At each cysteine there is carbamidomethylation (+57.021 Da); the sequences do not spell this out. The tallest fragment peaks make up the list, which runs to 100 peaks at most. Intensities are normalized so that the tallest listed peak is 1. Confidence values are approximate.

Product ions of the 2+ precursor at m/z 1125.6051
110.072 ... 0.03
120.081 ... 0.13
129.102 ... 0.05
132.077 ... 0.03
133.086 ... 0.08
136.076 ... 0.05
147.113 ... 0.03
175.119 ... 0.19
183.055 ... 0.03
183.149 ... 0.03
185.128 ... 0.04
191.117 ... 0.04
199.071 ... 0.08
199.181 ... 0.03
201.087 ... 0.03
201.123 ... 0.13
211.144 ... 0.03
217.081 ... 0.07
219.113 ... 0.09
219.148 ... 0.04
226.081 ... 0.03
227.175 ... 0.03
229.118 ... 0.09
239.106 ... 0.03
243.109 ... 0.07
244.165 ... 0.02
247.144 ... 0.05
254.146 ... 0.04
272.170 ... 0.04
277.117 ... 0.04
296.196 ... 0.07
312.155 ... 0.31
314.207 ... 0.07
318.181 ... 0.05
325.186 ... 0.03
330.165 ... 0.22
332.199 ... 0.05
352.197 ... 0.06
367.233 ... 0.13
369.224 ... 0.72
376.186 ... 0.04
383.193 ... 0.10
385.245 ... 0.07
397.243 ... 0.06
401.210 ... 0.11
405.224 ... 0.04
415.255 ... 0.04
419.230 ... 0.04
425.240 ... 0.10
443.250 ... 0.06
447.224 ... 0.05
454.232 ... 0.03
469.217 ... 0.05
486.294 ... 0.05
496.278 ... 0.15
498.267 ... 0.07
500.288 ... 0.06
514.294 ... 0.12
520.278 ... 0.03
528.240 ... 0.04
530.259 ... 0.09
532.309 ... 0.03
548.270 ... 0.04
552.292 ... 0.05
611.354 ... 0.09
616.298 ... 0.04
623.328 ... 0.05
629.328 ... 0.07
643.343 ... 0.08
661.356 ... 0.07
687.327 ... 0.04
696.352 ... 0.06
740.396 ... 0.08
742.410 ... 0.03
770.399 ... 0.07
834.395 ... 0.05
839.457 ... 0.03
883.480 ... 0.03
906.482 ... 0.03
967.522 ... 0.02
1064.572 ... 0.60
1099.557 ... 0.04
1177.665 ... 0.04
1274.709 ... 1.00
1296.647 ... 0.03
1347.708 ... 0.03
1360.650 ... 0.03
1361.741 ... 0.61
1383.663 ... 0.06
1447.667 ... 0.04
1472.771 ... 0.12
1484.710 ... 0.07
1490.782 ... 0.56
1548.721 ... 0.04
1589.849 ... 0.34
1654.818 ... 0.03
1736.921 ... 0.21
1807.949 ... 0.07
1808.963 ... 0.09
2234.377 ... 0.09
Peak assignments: 1274.71 (y12+), 369.22 (y3+), 1361.74 (y13+), 1064.57 (y10+), 1490.78 (y14+), 1589.85 (y15+), 312.16 (b3-H2O+), 330.17 (b3+), 1736.92 (y16+), 175.12 (y1+), 496.28 (b5-H2O+), 120.08 (imm. F), 201.12 (int SL), 1472.77 (y14-H2O+), 425.24 (b4-H2O+), 1808.96 (y17+ isotope), 611.35 (y5+), 219.11 (int AF), 229.12 (int VE), 199.07 (b2-H2O+), 643.34 (b6-H2O+), 740.40 (y6+), 498.27 (y4+), 1807.95 (y17+), 217.08 (b2+), 385.25 (int SLIA), 296.20 (int SLI-H2O), 661.36 (b6+), 314.21 (int SLI), 352.20 (y3-NH3+), 443.25 (b4+), 332.20 (int IAF), 318.18 (int AFV), 247.14 (int FV), 447.22 (int AFVE), 415.26 (a4+), 376.19 (int FVE), 272.17 (y2+), 191.12 (int AF-CO), 219.15 (int FV-CO), 1177.67 (y11+), 185.13 (int IA), 839.46 (y7+), 454.23 (int PGAVE), 742.41 (b7-H2O+), 325.19 (int PGAV), 227.18 (int LI), 183.15 (int PL-CO), 199.18 (int LI-CO), 211.14 (int PL), 967.52 (y9+)
First choice: ESLIAFVESPLPGAVEIEPPR [confident, 99%]
PTMs: none
Monoisotopic mass: 2249.1943 Da
Error: +0.6 ppm
Bond coverage: 18 of 20
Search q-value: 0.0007

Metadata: The study's record names Spodoptera frugiperda and Trichoplusia ni. Experimental condition: strain: Sf21; material: cells; extract: tryptic peptides, high pH reversed-phase prefractionated; method: MaxQuant Andromeda peak list, HCD FTMS. Digestion was done with trypsin. Peaks come from MaxQuant's processed lists, in which most multiply charged fragments are given as 1+.